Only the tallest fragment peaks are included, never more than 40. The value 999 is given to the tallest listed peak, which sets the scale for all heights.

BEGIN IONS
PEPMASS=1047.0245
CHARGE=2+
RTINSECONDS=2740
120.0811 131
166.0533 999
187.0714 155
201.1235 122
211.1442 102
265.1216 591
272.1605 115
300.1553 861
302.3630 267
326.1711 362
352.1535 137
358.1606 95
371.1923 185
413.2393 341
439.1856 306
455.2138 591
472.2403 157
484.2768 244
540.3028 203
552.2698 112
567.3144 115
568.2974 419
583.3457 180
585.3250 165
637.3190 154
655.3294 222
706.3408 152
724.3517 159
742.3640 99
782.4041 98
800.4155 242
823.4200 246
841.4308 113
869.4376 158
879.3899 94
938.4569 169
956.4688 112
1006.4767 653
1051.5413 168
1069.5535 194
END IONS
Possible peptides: {"DAIIATNTSSIPLDEISSVM[+15.9949]": "99%"}
Share of listed intensity explained: 75%; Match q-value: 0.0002; Observed mass: 2092.034 Da; Order taken from the database: D1-A2, N7-T8, S9-I11, P12-E15
Marked peaks:
* 166.0533 = y1
* 187.0714 = b2
* 201.1235 = y2-CH4SO
* 211.1442 = int. IP
* 265.1216 = y2
* 272.1605 = a3
* 300.1553 = b3
* 326.1711 = int. PLD
* 352.1535 = y3
* 358.1606 = int. LDE
* 413.2393 = b4
* 439.1856 = y4
* 455.2138 = int. PLDE
* 484.2768 = b5
* 552.2698 = y5
* 567.3144 = b6-H2O
* 568.2974 = int. PLDEI
* 585.3250 = b6
* 655.3294 = int. PLDEIS
* 782.4041 = b8-H2O
* 800.4155 = b8
* 869.4376 = b9-H2O
* 956.4688 = b10-H2O
* 1006.4767 = y9
* 1069.5535 = b11-H2O

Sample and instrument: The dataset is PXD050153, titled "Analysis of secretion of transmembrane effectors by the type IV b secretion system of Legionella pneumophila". The material is from Legionella pneumophila. Peptides were generated by digestion with trypsin. Peptides were fragmented with HCD and the spectra were recorded on Q Exactive.